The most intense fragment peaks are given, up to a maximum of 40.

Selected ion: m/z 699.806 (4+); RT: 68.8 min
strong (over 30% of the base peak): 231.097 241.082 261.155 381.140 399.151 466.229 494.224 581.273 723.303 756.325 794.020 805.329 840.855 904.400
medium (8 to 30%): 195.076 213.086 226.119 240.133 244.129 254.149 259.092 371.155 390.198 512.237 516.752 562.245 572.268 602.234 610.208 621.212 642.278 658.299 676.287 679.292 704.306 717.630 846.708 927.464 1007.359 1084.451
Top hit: EEGTLVDEDKGTDMDEKVENGDENK
Probability: 99%
Chemical formula: C111H178N30O52S; Calculated monoisotopic mass: 2795.1927 Da; Explained intensity: 64%; Measured neutral mass: 2795.195 Da
Fragment matches:
y2 261.16
y3 390.20
y5 562.25
y6 676.29
y7 805.33
y8 904.40
y9(2+) 516.75
y10(2+) 581.27
y12(2+) 704.31
y15(2+) 840.86
y19(2+) 1084.45
y19(3+) 723.30
y20(3+) 756.33
y21(3+) 794.02
y23(3+) 846.71
b2 259.09
y2-NH3 244.13
y10-H2O(2+) 572.27
b2-H2O 241.08
b4-H2O 399.15
b5-H2O 512.24
a2 231.10

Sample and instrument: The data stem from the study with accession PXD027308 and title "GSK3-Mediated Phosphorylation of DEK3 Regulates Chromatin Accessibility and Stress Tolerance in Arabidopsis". Sample origin: Arabidopsis thaliana. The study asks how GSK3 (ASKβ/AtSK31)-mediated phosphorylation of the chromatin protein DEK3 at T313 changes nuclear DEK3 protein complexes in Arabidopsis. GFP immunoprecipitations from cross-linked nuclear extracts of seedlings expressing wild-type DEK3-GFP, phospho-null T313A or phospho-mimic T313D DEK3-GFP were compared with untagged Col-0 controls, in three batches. The peptides result from digestion with trypsin. Precursors were fragmented using HCD; instrument: Q Exactive.